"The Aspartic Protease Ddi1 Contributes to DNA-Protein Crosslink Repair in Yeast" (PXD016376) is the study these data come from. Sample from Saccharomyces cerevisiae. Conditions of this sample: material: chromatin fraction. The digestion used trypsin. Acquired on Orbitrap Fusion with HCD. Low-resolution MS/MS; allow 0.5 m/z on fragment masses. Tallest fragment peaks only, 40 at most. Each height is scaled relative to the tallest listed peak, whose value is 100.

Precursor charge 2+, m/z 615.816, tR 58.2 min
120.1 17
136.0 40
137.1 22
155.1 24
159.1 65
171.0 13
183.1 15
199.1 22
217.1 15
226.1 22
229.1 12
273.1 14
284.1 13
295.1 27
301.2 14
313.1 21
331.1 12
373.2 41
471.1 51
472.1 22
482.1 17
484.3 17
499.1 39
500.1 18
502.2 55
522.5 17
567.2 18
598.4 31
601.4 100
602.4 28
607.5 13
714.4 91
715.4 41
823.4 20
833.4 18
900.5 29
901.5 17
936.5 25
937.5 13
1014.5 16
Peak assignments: 155.1 is y1 +K[Label:13C(6)15N(2)]; 226.1 is y2 +A; 373.2 is y3 +F; 502.2 is y4 +E; 601.4 is y5 +V; 301.2 is y5(2+); 714.4 is y6 +L; 900.5 is y7 +W; 1014.5 is y8 +N; 217.1 is b2 +ES; 331.1 is b3 +N; 484.3 is y4-H2O; 199.1 is b2-H2O; 313.1 is b3-H2O; 499.1 is b4-H2O; 120.1 is immonium F; 159.1 is immonium W; 602.4 is y5 13C; 715.4 is y6 13C; 901.5 is y7 13C
Sequence: ESNWLVEFAK[Label:13C(6)15N(2)]
Posterior probability: 0.99
Mods: a heavy SILAC label on K10
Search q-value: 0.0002
Protein match: RNA cytidine acetyltransferase (KRE33, P53914)
Protein positions: 770-779
Observed mass: 1229.617 Da